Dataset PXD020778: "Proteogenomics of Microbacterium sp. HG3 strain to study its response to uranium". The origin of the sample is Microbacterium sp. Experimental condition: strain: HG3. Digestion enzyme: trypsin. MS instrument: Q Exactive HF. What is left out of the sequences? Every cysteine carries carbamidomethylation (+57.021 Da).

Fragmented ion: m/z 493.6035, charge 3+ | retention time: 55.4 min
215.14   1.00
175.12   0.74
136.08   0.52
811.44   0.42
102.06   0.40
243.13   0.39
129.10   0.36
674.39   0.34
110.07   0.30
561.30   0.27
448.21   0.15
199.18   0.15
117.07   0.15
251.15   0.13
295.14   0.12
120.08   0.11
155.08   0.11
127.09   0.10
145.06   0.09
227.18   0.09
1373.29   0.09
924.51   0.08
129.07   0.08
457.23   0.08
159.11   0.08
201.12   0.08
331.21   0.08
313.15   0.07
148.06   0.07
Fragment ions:
| m/z | ion |
|---|---|
| 175.12 | y1 +R |
| 448.21 | y4 +GTD |
| 561.30 | y5 +L |
| 674.39 | y6 +L |
| 811.44 | y7 +H |
| 924.51 | y8 +L |
| 243.13 | b2 +LE |
| 215.14 | a2 |
| 127.09 | int. GP-CO |
| 155.08 | int. GP |
| 199.18 | int. LL-CO |
| 227.18 | int. LL |
| 251.15 | int. LH |
| 313.15 | int. GPSA |
| 102.06 | imm E |
| 110.07 | imm H |
What it could be: {"LEGPSALHLLGTDR": 0.99}
PTMs: none
Elemental formula: C64H107N19O21
Calculated mass: 1477.7889 Da
Explained intensity: 71%
Bond coverage: 7 of 13
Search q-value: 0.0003
Measured neutral mass: 1477.789 Da
Residues the ladder does not order: L1-E2, G3-A6, G11-D13